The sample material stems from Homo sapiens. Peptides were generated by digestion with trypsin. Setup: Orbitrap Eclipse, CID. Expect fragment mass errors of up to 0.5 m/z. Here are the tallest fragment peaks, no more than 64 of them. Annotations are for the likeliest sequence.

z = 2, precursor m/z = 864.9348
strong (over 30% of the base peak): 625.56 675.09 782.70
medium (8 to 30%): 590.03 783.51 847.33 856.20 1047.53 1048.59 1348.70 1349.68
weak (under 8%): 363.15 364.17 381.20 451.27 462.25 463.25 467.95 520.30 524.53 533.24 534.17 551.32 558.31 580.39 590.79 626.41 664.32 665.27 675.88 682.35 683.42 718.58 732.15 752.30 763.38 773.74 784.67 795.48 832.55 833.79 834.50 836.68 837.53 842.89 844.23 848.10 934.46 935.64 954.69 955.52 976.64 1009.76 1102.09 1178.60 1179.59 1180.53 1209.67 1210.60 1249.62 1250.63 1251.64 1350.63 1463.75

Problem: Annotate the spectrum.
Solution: b10 at 1348.70, p-H2O 2+ at 856.20, b7 at 1047.53, b7 iso1 at 1048.59, b8 at 1178.60, b8 iso1 at 1179.59, b9 at 1249.62, y6 at 682.35, y3-H2O at 363.15, y3 at 381.20, b2 at 520.30, y4-H2O at 462.25, y6 iso1 at 683.42, y6-NH3 at 665.27, y11 at 1209.67, b6 at 934.46, y5 at 551.32, y5-NH3 at 534.17, y6-H2O at 664.32, y5-H2O at 533.24

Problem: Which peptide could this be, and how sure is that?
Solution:
#1 (+304.21)-SQPDMAIMAVNTF - firm

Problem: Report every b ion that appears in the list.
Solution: b2, b6, b7, b8, b9 and b10.

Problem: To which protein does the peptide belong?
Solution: AP-1 complex subunit beta-1 (AP1B1, Q10567), residues 79 to 91.